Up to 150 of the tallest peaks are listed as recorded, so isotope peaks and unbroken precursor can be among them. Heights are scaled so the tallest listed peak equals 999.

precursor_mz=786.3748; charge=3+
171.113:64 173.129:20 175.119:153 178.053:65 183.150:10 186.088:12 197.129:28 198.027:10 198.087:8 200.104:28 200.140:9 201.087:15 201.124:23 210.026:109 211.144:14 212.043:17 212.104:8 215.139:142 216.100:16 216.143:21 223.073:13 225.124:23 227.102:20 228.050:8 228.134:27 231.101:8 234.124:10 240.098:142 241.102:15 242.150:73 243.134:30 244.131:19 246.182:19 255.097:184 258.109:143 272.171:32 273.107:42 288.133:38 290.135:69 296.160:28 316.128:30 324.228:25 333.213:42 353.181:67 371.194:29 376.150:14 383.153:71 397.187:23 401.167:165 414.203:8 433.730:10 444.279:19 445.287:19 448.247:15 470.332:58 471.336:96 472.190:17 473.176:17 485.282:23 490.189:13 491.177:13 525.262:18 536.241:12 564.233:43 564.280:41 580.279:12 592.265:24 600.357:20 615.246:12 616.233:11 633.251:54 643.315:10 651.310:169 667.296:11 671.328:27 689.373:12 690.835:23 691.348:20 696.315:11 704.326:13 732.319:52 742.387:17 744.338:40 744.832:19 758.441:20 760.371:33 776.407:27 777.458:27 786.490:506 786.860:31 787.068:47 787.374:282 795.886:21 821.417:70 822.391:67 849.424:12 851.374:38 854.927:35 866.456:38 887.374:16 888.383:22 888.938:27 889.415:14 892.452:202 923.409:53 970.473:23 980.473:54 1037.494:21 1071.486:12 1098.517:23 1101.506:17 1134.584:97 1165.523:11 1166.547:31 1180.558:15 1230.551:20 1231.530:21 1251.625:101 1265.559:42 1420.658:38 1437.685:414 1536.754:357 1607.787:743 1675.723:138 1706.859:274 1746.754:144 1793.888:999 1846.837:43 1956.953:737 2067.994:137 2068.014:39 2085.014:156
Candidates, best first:
1. [Acetyl]-TEQYSVAVGEAANEHETAPRR 99%
Mods: acetylation on the N-terminus | Formula: C98H153N31O37 | Mass error: -0.8 ppm | Bond coverage: 12 of 20 | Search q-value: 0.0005 | Order not shown by the fragments: T1-E2, A11-E14, H15-E16, T17-R20
Interpreted peaks: 175.119 (y1), 600.357 (y5), 866.456 (y7), 433.730 (y7²⁺), 1251.625 (y11), 690.835 (y12²⁺), 1437.685 (y13), 1536.754 (y14), 1607.787 (y15), 1706.859 (y16), 1793.888 (y17), 1956.953 (y18), 2085.014 (y19), 273.107 (b2), 401.167 (b3), 564.233 (b4), 1420.658 (y13-NH3), 760.371 (y14-NH3²⁺), 795.886 (y15-NH3²⁺), 888.938 (y17-NH3²⁺), 970.473 (y18-NH3²⁺), 2067.994 (y19-NH3), 1098.517 (y20-H2O²⁺), 255.097 (b2-H2O), 383.153 (b3-H2O), 633.251 (b5-H2O), 732.319 (b6-H2O), 171.113 (VA internal), 186.088 (AN internal), 201.087 (EA internal), 228.134 (AVG internal), 240.098 (EQ-H2O internal), 258.109 (EQ internal), 241.102 (EQ-H2O internal M+1)

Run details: Organisms in this study: Chlamydomonas reinhardtii and Saccharomyces cerevisiae. The sample: material: cell lysate; medium: full medium with 2% glucose; extract: GFP-Trap co-immunoprecipitation, on-bead tryptic digest. Proteins were cut into peptides with trypsin. Measured on Q Exactive HF. These are deconvoluted peaks, so an ion of higher charge, the precursor included, can appear at its 1+ m/z.